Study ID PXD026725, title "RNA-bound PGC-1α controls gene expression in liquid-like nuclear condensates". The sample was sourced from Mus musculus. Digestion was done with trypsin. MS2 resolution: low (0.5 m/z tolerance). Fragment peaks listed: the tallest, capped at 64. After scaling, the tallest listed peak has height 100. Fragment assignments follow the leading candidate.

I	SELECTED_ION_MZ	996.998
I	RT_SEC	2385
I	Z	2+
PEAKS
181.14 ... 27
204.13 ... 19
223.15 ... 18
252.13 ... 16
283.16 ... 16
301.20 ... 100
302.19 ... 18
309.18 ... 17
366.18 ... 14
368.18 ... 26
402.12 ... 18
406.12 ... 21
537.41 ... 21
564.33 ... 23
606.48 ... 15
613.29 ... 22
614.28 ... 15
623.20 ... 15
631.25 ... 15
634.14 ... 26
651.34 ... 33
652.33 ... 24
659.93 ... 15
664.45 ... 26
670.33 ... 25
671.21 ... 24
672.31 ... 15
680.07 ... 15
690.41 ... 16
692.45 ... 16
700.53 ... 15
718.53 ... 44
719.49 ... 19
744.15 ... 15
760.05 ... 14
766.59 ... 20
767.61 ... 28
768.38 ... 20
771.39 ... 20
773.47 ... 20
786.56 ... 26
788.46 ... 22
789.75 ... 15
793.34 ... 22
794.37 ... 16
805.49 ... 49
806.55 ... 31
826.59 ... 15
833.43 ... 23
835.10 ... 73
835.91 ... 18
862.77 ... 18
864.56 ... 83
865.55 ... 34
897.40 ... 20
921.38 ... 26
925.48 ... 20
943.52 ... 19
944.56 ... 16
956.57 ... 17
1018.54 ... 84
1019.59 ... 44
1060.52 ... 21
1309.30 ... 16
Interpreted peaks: 204.13: y(2) | 283.16: y(3)-18 | 301.20: y(3) | 613.29: y(7) | 670.33: y(8) | 690.41: b(8) | 767.61: y(9) | 786.56: y(18)(2+) or b(9)-18 | 833.43: a(10) | 835.10: y(19)(2+) | 864.56: y(10) | 865.55: y(10) M+1 | 921.38: y(11) | 1018.54: y(12) | 1019.59: y(12) M+1
Call: GLPGPPGNNGNPGPPGPSGAPGK
Probability: 99%
Competing matches: none
Monoisotopic mass: 1991.9813 Da
Share of listed intensity explained: 38%
Backbone bonds with an ion: 10 of 22
From protein: Collagen alpha-1(III) chain (Col3a1, P08121)
Species: Mus musculus
Order not shown by the fragments: G1-G4, P5-N8, N9-N11, P17-A20, G22-K23